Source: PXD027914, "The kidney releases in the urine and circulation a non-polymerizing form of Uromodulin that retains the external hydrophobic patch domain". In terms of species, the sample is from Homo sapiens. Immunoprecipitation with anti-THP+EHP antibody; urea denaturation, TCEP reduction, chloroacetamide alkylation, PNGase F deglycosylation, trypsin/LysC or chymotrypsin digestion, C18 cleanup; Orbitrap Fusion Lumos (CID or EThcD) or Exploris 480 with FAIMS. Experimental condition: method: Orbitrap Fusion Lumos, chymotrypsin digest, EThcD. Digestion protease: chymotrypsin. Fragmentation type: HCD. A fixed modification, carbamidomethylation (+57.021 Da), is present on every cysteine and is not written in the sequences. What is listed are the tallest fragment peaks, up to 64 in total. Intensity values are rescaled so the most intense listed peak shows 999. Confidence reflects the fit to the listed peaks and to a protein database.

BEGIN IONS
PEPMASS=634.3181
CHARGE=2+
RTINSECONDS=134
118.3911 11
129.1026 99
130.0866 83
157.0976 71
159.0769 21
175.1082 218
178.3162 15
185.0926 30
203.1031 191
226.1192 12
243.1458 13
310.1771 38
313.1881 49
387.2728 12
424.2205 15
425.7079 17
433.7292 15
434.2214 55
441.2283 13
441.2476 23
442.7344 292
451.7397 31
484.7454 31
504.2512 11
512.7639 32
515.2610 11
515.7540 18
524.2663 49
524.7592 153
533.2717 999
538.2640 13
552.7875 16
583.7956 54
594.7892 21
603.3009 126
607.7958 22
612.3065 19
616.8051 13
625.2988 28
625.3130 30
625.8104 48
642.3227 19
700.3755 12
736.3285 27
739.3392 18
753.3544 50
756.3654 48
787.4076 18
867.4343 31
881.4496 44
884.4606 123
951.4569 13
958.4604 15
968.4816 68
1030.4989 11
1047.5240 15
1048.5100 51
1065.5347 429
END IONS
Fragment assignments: {"310.1771": "y2 +KY", "424.2205": "y3 +N", "538.2640": "y4 +N", "625.2988": "y5 +S", "753.3544": "y6 +Q", "881.4496": "y7 +K", "441.2283": "y7++", "968.4816": "y8 +S", "484.7454": "y8++", "1065.5347": "y9 +P", "533.2717": "y9++", "583.7956": "y10++ +T", "203.1031": "b2 +TT", "958.4604": "b9", "736.3285": "y6-NH3", "951.4569": "y8-NH3", "1047.5240": "y9-H2O", "1048.5100": "y9-NH3", "524.2663": "y9-H2O++", "524.7592": "y9-NH3++", "185.0926": "b2-H2O", "175.1082": "a2", "625.3130": "parent-H2O++", "625.8104": "parent-NH3++", "243.1458": "NK internal", "313.1881": "PSK internal", "441.2476": "PSKQ internal", "642.3227": "PSKQSN internal"}
Best hit: TTPSKQSNNKY
Assignment confidence: 99%
Elemental formula: C53H86N16O20
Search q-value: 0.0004
Specificity: one end was not made by the enzyme
Residues the ladder does not order: K10-Y11